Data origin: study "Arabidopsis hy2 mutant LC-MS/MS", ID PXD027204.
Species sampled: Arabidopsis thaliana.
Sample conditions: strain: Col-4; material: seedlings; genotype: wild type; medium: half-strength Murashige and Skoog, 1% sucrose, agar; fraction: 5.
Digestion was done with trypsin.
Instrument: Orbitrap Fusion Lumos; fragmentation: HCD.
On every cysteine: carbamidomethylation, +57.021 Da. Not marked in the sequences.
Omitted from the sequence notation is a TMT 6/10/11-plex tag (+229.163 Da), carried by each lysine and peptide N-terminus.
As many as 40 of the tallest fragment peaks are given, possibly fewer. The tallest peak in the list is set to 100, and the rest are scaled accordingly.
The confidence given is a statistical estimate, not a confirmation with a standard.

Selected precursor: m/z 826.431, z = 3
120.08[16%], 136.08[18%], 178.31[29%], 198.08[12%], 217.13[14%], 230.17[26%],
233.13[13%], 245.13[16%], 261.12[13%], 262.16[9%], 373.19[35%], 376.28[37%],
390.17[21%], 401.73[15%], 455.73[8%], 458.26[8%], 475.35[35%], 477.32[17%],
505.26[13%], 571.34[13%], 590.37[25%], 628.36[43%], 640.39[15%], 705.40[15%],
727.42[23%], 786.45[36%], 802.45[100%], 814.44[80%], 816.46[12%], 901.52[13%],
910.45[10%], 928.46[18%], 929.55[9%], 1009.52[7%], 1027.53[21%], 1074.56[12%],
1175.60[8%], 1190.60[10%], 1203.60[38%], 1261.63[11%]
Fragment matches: 120.08 = imm(F) | 136.08 = imm(Y) | 230.17 = tag ion | 376.28 = y(1) | 477.32 = y(2) | 640.39 = y(3) | 727.42 = y(4) | 910.45 = b(6)-H2O | 928.46 = b(6) | 1009.52 = b(7)-H2O | 1027.53 = b(7) | 1190.60 = b(8) | 1261.63 = b(9)
Candidate: FYTGETVYAFGDGLSYTK (confidence 90%)
Bond coverage: 8 of 17 | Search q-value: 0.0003 | Neutral mass: 2476.271 Da | Order not shown by the fragments: F1-T6, F10-L14
Probably co-isolated: NNLGWPYEPFQVPDDVK [z=3] - 458.26 = b(2) | 475.35 = y(2) | 571.34 = b(3) | 590.37 = y(3) | 628.36 = b(4) | 705.40 = y(4) | 802.45 = y(5) | 814.44 = b(5) | 901.52 = y(6) | 1074.56 = b(7) | 1203.60 = b(8)